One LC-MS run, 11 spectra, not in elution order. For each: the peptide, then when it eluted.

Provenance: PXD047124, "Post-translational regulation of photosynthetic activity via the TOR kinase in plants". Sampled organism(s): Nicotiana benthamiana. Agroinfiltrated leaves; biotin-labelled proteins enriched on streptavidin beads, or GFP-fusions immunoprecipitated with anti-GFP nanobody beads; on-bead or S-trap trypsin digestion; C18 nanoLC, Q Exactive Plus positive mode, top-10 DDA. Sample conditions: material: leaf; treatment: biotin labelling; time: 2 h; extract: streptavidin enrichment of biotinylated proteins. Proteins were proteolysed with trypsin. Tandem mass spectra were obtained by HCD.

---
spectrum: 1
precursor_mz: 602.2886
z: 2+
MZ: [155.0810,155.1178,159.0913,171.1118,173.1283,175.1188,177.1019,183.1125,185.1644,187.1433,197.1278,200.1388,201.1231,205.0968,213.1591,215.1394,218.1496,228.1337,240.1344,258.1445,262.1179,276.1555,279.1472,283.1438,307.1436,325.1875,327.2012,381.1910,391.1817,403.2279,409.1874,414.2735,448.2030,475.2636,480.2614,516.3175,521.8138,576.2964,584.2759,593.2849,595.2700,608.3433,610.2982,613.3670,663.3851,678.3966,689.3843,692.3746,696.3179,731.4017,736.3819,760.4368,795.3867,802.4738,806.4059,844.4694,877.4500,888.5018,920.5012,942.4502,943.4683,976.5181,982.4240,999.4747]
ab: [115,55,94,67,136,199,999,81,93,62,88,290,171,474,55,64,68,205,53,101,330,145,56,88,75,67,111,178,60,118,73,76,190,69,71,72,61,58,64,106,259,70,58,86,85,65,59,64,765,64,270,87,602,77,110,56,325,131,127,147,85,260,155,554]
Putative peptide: GFGFVTFGDEK - 0.99
Peaks accounted for:
mz,ion
173.1283,VT-CO internal
177.1019,a2
183.1125,VT-H2O internal
201.1231,VT internal
205.0968,b2
258.1445,y2-H2O
262.1179,b3
276.1555,y2
381.1910,a4
391.1817,y3
409.1874,b4
448.2030,y4
593.2849,parent-H2O(2+)
595.2700,y5
696.3179,y6
795.3867,y7
942.4502,y8
999.4747,y9
Elution time: 35.0 minutes

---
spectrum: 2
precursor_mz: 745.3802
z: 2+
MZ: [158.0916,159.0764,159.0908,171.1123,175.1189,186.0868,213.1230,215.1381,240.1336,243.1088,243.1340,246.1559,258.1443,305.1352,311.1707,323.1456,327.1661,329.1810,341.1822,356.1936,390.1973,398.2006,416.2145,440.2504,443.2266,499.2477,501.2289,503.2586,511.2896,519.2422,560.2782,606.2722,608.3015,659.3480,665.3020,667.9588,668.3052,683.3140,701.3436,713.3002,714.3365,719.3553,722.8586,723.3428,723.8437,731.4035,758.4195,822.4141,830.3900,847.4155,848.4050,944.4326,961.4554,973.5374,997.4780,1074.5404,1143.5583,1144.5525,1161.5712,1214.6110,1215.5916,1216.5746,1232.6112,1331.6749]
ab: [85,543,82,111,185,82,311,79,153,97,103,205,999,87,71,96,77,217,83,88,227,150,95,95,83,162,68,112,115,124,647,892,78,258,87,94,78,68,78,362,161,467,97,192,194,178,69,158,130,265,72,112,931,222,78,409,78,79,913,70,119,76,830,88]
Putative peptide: SAVASLNQISENEK - 0.99
Peaks accounted for:
mz,ion
159.0764,b2
171.1123,AV internal
240.1336,b3-H2O
243.1088,NQ internal
258.1443,b3
311.1707,b4-H2O
329.1810,b4
356.1936,LNQ internal
390.1973,y3
398.2006,b5-H2O
416.2145,b5
443.2266,SLNQ internal
501.2289,y4-H2O
511.2896,b6-H2O
519.2422,y4
606.2722,y5
701.3436,y6-H2O
719.3553,y6
830.3900,y7-NH3
847.4155,y7
944.4326,y8-NH3
961.4554,y8
1074.5404,y9
1143.5583,y10-H2O
1144.5525,y10-NH3
1161.5712,y10
1215.5916,y11-NH3
1232.6112,y11
1331.6749,y12
Elution time: 21.1 minutes

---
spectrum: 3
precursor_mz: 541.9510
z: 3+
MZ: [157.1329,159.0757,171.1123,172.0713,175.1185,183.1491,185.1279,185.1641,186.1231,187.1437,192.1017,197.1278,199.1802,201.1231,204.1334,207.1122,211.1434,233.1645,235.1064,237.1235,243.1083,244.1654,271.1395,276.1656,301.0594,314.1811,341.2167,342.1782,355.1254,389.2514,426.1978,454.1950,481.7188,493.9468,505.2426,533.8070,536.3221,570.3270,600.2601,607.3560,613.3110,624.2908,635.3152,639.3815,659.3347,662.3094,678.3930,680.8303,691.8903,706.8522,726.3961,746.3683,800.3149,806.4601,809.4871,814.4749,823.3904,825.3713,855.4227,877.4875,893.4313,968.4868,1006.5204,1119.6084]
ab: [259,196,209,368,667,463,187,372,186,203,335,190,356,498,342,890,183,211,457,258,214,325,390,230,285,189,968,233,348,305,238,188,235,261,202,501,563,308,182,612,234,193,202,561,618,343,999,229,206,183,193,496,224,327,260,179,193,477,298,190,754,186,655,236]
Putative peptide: YAGNVIIFSPDKDGK - 0.99
Peaks accounted for:
mz,ion
186.1231,y2-H2O
204.1334,y2
207.1122,a2
235.1064,b2
243.1083,AGN internal
271.1395,GNV internal
342.1782,AGNV internal
505.2426,b5
659.3347,y6
746.3683,y7
893.4313,y8
1006.5204,y9
1119.6084,y10
Elution time: 26.4 minutes

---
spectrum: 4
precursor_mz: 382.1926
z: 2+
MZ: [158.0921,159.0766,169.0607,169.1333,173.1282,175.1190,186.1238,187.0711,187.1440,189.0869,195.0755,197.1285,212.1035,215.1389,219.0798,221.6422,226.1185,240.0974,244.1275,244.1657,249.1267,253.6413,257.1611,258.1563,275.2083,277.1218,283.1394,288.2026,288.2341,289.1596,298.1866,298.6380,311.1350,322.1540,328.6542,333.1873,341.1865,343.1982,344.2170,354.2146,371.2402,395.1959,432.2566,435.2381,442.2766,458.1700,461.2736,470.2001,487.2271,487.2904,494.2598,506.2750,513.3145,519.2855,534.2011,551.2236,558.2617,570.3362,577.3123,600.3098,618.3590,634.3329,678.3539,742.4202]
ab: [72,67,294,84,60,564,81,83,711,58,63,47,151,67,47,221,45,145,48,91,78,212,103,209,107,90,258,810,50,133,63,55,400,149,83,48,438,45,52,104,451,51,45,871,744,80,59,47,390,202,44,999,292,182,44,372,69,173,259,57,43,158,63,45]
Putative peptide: EGAAM[Oxidation]IR - 0.99
Peaks accounted for:
mz,ion
158.0921,y1-NH3
159.0766,a2
169.0607,b2-H2O
175.1190,y1
187.0711,b2
219.0798,AM[Oxidation] internal
221.6422,y4-CH4SO(2+)
240.0974,b3-H2O
253.6413,y4(2+)
257.1611,y5-CH4SO(2+)
288.2026,y2
289.1596,y5(2+)
311.1350,b4-H2O
371.2402,y3-CH4SO
435.2381,y3
442.2766,y4-CH4SO
458.1700,b5-H2O
506.2750,y4
513.3145,y5-CH4SO
570.3362,y6-CH4SO
577.3123,y5
634.3329,y6
Elution time: 11.0 minutes

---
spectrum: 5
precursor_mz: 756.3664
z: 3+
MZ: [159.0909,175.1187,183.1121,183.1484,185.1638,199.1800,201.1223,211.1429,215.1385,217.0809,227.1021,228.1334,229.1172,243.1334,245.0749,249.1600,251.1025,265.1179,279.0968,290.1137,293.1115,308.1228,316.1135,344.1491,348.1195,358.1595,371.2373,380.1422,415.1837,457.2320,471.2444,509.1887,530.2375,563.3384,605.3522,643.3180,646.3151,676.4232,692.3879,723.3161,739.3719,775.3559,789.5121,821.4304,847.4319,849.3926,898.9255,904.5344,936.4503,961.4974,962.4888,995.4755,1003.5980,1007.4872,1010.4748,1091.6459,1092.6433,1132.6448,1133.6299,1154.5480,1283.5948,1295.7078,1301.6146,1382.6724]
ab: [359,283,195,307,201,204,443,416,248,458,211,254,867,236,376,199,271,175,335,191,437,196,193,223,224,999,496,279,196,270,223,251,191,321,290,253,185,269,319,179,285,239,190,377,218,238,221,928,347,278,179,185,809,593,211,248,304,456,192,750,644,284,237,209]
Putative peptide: IDELVEDAVEFADESPHPVR - 0.99
Peaks accounted for:
mz,ion
175.1187,y1
201.1223,a2
229.1172,b2
316.1135,EDA internal
358.1595,b3
371.2373,y3
415.1837,VEDA internal
457.2320,DELV internal
471.2444,b4
605.3522,y5
692.3879,y6
821.4304,y7
849.3926,y15(2+)
898.9255,y16(2+)
936.4503,y8
1007.4872,y9
1154.5480,y10
1283.5948,y11
1382.6724,y12
Elution time: 41.0 minutes

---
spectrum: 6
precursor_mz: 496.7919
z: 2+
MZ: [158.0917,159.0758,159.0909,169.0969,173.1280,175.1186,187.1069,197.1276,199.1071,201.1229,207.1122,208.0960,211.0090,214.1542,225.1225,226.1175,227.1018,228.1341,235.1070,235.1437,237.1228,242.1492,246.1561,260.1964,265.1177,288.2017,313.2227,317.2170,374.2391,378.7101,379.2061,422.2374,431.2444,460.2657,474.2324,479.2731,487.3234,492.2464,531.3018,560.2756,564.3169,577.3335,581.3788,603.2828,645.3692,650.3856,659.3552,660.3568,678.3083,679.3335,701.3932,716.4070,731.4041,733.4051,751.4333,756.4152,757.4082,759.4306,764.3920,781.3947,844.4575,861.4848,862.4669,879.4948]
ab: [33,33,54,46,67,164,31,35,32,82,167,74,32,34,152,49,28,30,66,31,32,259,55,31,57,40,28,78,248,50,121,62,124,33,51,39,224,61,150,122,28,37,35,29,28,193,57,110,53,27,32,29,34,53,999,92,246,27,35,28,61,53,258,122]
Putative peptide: LQTYLGGIK - 0.99
Peaks accounted for:
mz,ion
214.1542,a2
225.1225,b2-NH3
228.1341,LGG internal
237.1228,TY-CO internal
242.1492,b2
260.1964,y2
265.1177,TY internal
317.2170,y3
374.2391,y4
431.2444,y8-H2O(2+)
487.3234,y5
650.3856,y6
751.4333,y7
861.4848,y8-H2O
862.4669,y8-NH3
879.4948,y8
Elution time: 23.4 minutes

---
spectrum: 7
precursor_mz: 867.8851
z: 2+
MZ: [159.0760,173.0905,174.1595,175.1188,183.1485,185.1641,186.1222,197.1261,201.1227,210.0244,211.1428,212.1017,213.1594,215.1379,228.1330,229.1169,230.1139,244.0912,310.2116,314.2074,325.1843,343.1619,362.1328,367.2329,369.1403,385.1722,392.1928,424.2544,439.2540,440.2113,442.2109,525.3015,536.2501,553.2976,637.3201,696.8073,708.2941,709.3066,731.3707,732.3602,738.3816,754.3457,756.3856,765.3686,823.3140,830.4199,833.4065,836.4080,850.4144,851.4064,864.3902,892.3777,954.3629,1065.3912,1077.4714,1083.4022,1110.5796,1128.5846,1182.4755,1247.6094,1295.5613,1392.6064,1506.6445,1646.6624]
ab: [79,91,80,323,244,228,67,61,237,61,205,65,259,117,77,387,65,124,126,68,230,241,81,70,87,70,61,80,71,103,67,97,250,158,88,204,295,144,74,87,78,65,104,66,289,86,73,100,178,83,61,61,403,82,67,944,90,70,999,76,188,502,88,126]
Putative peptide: VENPIVEMDGDEMTR - 0.99
Peaks accounted for:
mz,ion
175.1188,y1
183.1485,PI-CO internal
185.1641,IV-CO internal
201.1227,a2
211.1428,PI internal
212.1017,NP internal
213.1594,IV internal
229.1169,b2
244.0912,EN internal
310.2116,PIV internal
325.1843,NPI internal
343.1619,b3
424.2544,NPIV internal
439.2540,PIVE internal
440.2113,b4
525.3015,a5
536.2501,y4
553.2976,b5
696.8073,y12(2+)
708.2941,y6
823.3140,y7
954.3629,y8
1065.3912,y9-H2O
1083.4022,y9
1182.4755,y10
1295.5613,y11
1392.6064,y12
1506.6445,y13
Elution time: 30.9 minutes

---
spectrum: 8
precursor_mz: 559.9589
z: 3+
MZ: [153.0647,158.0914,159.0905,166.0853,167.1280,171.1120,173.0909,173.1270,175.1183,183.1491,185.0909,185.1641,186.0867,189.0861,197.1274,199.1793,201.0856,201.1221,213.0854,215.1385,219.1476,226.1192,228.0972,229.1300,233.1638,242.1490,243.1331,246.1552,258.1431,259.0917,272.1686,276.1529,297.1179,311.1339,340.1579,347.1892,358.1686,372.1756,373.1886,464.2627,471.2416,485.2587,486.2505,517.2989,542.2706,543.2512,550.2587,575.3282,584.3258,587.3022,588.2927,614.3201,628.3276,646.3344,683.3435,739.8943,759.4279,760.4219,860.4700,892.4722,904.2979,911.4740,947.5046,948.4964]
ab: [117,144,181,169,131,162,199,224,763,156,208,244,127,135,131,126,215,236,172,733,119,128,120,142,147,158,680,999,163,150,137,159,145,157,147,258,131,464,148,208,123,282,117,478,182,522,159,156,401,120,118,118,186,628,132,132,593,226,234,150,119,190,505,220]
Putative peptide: IEELVM[Oxidation]STLEGLAEK - 0.99
Peaks accounted for:
mz,ion
215.1385,a2
242.1490,GLA internal
243.1331,b2
258.1431,y2-H2O
276.1529,y2
347.1892,y3
372.1756,b3
471.2416,EELV internal
485.2587,b4
517.2989,y5
584.3258,b5
588.2927,y11-H2O(2+)
628.3276,y6-H2O
646.3344,y6
759.4279,y7
860.4700,y8
947.5046,y9
Elution time: 38.4 minutes

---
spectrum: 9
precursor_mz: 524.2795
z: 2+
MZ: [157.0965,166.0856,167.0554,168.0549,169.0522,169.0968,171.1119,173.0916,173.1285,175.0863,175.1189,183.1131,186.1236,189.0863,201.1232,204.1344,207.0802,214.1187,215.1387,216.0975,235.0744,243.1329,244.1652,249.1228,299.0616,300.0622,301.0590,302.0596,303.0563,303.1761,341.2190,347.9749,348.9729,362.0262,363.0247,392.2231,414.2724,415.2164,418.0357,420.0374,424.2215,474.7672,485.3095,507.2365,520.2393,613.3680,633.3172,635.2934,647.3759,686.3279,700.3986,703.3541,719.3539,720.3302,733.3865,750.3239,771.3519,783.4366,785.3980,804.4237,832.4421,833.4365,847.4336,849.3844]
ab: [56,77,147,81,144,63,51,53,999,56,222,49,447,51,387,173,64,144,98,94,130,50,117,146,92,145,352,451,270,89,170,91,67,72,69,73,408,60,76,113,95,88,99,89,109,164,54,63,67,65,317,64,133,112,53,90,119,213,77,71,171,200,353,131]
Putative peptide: TVM[Oxidation]SGAAPLGK - 0.99
Peaks accounted for:
mz,ion
173.1285,a2
183.1131,b2-H2O
186.1236,y2-H2O
201.1232,b2
204.1344,y2
216.0975,SGA internal
392.2231,y9-CH4SO(2+)
414.2724,y4
415.2164,y9-H2O(2+)
424.2215,y9(2+)
485.3095,y5
613.3680,y7
700.3986,y8
783.4366,y9-CH4SO
847.4336,y9
Elution time: 13.4 minutes

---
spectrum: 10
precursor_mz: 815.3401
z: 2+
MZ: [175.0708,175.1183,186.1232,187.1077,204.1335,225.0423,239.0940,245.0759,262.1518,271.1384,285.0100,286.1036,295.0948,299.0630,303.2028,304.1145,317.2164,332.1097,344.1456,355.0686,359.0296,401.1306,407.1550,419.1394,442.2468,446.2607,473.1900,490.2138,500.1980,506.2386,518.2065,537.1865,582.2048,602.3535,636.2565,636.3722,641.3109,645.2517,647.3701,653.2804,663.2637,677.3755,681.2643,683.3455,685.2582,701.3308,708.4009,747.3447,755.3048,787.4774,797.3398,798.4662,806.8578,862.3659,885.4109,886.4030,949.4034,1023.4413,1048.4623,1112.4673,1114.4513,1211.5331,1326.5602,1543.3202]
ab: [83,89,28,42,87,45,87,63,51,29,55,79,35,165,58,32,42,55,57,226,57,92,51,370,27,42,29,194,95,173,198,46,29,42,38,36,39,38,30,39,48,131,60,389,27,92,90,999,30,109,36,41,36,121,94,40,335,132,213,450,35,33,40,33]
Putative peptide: SSEDVYSDPGSPM[Oxidation]SR - 0.99
Peaks accounted for:
mz,ion
175.0708,b2
175.1183,y1
245.0759,ED internal
262.1518,y2
286.1036,b3-H2O
304.1145,b3
332.1097,SED internal
344.1456,EDV internal
401.1306,b4-H2O
419.1394,b4
490.2138,a5
500.1980,b5-H2O
506.2386,y4
518.2065,b5
653.2804,a6
663.2637,b6-H2O
681.2643,b6
683.3455,y7-CH4SO
747.3447,y7
862.3659,y8
949.4034,y9
1048.4623,y10-CH4SO
1112.4673,y10
1211.5331,y11
1326.5602,y12
Elution time: 15.9 minutes

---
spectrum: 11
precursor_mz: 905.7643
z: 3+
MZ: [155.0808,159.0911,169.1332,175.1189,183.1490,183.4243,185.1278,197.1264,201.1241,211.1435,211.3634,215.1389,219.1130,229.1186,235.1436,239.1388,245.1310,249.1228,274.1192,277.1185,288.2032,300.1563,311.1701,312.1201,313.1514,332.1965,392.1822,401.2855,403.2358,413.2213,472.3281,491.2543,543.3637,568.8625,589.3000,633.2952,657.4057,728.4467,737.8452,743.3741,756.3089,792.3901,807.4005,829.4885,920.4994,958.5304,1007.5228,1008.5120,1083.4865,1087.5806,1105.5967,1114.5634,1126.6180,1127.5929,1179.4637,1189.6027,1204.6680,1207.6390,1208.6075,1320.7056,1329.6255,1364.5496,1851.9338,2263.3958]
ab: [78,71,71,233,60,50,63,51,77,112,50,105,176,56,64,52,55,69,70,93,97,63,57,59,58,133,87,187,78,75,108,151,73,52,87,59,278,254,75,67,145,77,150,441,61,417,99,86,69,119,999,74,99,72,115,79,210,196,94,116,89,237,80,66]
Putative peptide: FALADAGDGMDDANFVFETANAAILR - 0.99
Peaks accounted for:
mz,ion
175.1189,y1
185.1278,AL internal
219.1130,b2
249.1228,FE-CO internal
277.1185,FE internal
288.2032,y2
300.1563,LAD internal
332.1965,b3
401.2855,y3
403.2358,b4
472.3281,y4
543.3637,y5
589.3000,b6
657.4057,y6
728.4467,y7
829.4885,y8
958.5304,y9
1087.5806,y10-H2O
1105.5967,y10
1179.4637,b12
1204.6680,y11
1364.5496,b14
Elution time: 53.1 minutes